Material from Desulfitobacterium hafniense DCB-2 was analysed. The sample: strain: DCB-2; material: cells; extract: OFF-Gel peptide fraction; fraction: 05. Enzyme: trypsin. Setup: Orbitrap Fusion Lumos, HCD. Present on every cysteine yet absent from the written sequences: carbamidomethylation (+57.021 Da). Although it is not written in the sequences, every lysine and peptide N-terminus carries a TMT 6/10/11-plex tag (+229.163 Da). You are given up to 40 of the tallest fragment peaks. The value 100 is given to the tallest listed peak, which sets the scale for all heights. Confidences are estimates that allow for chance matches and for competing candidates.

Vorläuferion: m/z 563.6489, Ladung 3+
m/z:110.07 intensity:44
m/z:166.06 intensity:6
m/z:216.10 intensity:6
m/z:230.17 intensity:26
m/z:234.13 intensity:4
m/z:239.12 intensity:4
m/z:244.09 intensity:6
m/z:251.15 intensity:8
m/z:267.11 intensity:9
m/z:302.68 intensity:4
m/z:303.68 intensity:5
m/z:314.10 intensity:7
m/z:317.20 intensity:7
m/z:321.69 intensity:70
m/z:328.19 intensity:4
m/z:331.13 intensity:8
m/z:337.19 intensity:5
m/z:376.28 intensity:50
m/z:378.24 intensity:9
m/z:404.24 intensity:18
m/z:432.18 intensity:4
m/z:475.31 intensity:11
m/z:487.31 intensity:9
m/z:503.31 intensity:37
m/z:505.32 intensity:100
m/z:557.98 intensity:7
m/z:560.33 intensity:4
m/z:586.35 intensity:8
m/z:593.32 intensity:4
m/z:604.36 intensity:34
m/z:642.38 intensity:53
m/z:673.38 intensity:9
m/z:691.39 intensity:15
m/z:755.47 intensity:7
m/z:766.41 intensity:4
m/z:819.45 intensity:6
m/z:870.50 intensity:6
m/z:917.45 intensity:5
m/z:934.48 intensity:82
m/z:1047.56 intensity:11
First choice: SSVTSQDIHEK (0.99)
Calculated mass: 1687.9147 Da
Precursor mass error: +6.0 ppm
Explained intensity: 93%
Backbone bonds with an ion: 10 of 10
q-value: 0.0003
From protein: Thymidylate kinase (tmk, B8FZX7)
Species: Desulfitobacterium hafniense
Order not shown by the fragments: none
Ion assignments:
m/z:110.07 intensity:44 annotation:imm. H
m/z:166.06 intensity:6 annotation:none
m/z:216.10 intensity:6 annotation:int(SQ)
m/z:230.17 intensity:26 annotation:cleaved tag
m/z:234.13 intensity:4 annotation:none
m/z:239.12 intensity:4 annotation:int(HE-CO)
m/z:244.09 intensity:6 annotation:int(QD)
m/z:251.15 intensity:8 annotation:int(IH)
m/z:267.11 intensity:9 annotation:int(HE)
m/z:302.68 intensity:4 annotation:none
m/z:303.68 intensity:5 annotation:none
m/z:314.10 intensity:7 annotation:none
m/z:317.20 intensity:7 annotation:b1
m/z:321.69 intensity:70 annotation:y3(2+)
m/z:328.19 intensity:4 annotation:none
m/z:331.13 intensity:8 annotation:int(SQD)
m/z:337.19 intensity:5 annotation:none
m/z:376.28 intensity:50 annotation:y1
m/z:378.24 intensity:9 annotation:y4(2+)
m/z:404.24 intensity:18 annotation:b2
m/z:432.18 intensity:4 annotation:int(TSQD)
m/z:475.31 intensity:11 annotation:a3
m/z:487.31 intensity:9 annotation:y2-H2O
m/z:503.31 intensity:37 annotation:b3
m/z:505.32 intensity:100 annotation:y2
m/z:557.98 intensity:7 annotation:none
m/z:560.33 intensity:4 annotation:none
m/z:586.35 intensity:8 annotation:b4-H2O
m/z:593.32 intensity:4 annotation:none
m/z:604.36 intensity:34 annotation:b4
m/z:642.38 intensity:53 annotation:y3
m/z:673.38 intensity:9 annotation:b5-H2O
m/z:691.39 intensity:15 annotation:b5
m/z:755.47 intensity:7 annotation:y4
m/z:766.41 intensity:4 annotation:none
m/z:819.45 intensity:6 annotation:b6
m/z:870.50 intensity:6 annotation:y5
m/z:917.45 intensity:5 annotation:b7-NH3
m/z:934.48 intensity:82 annotation:b7
m/z:1047.56 intensity:11 annotation:b8